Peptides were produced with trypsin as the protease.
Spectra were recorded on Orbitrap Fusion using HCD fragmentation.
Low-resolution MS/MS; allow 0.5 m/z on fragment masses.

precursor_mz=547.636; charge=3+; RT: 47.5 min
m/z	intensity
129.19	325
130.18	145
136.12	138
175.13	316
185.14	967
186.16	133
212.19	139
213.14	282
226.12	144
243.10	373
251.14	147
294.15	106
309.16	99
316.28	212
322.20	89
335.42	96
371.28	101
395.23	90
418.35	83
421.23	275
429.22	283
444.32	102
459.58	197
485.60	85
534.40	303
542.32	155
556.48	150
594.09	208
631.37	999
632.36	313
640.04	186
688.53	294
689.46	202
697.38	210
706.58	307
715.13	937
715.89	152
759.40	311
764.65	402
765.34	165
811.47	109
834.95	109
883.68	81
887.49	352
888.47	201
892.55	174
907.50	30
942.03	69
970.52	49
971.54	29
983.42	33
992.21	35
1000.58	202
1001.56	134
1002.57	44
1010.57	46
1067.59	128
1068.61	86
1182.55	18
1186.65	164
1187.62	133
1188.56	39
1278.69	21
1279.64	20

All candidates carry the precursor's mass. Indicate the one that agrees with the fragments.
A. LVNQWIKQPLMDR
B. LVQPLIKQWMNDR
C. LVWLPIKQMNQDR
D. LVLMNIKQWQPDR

Option A.

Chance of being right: 99%
Marked peaks: 175.13 y1 +R | 421.23 y3 +MD | 534.40 y4 +L | 631.37 y5 +P | 316.28 y5++ | 759.40 y6 +Q | 887.49 y7 +K | 444.32 y7++ | 1000.58 y8 +I | 1186.65 y9 +W | 594.09 y9++ | 715.13 y11++ +NQ | 764.65 y12++ +V | 213.14 b2 +LV | 1010.57 b8 | 371.28 y6-H2O++ | 309.16 b3-H2O | 185.14 a2 | 632.36 y5 M+1 | 888.47 y7 M+1 | 1001.56 y8 M+1 | 1187.62 y9 M+1